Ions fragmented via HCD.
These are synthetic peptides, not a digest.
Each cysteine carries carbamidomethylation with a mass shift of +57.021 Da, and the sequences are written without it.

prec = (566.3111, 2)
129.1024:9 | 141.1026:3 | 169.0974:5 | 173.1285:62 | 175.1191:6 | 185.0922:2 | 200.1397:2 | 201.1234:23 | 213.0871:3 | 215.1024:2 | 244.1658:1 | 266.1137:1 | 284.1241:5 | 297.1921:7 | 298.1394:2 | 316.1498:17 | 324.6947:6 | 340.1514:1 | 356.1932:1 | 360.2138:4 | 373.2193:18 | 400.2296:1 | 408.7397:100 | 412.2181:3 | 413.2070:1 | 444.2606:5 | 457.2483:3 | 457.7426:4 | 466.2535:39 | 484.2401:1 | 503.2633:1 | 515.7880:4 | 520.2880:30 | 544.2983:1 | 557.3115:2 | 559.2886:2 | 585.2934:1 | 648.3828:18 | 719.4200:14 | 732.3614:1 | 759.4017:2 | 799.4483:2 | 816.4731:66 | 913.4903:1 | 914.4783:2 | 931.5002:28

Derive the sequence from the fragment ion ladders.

The precursor ion (m/z 566.3111, charge 2+) has a neutral mass of 1130.608 Da.

y-ion series, C-terminus onward, starting at 19.018 (water plus a proton):
y1 175.1191: +156.1013 = R
y3 373.2193: +198.1002 = perhaps P + T (order unknown)
y4 520.2880: +147.0687 = F
y5 648.3828: +128.0948 = K
y6 719.4200: +71.0372 = A
y7 816.4731: +97.0531 = P
y8 931.5002: +115.0271 = D
Gap from the last y ion to MH+: 200.11 = perhaps L/I + S, or T + V (order unknown)

b series, reading in from the N-terminus, initial value a proton (1.007):
b2 201.1234: +200.1161 = perhaps L/I + S, or T + V (order unknown)
b3 316.1498: +115.0264 = D
b4 413.2070: +97.0572 = P
b5 484.2401: +71.0331 = A
b7 759.4017: +275.1616 = perhaps F + K (order unknown)
Subtracting water and the last b ion from MH+: 354.20 = a stretch of undetermined residues

The steps fix {200.1161}DPAKF{198.1002}R, where a mass stands for residues that they leave open.

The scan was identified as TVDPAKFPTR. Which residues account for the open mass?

200.1161: TV, 200.116 by calculation
198.1002: PT, 198.100 by calculation
Its calculated mass is 1130.608 Da, and the precursor gives 1130.608.

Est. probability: 0.99
Ion assignments:
141.1026 → internal PA-CO
169.0974 → internal PA
173.1285 → a2
175.1191 → y1
185.0922 → internal DP-CO
200.1397 → internal AK
201.1234 → b2
213.0871 → internal DP
215.1024 → internal VD
284.1241 → internal DPA
297.1921 → internal PAK
298.1394 → b3-H2O
316.1498 → b3
324.6947 → y5++
356.1932 → y3-NH3
360.2138 → y6++
373.2193 → y3
400.2296 → y7-NH3++
408.7397 → y7++
412.2181 → internal DPAK
413.2070 → b4
444.2606 → internal PAKF
457.2483 → y8-H2O++
457.7426 → y8-NH3++
466.2535 → y8++
484.2401 → b5
503.2633 → y4-NH3
515.7880 → y9++
520.2880 → y4
557.3115 → precursor-H2O++
648.3828 → y5
719.4200 → y6
759.4017 → b7
799.4483 → y7-NH3
816.4731 → y7
913.4903 → y8-H2O
914.4783 → y8-NH3
931.5002 → y8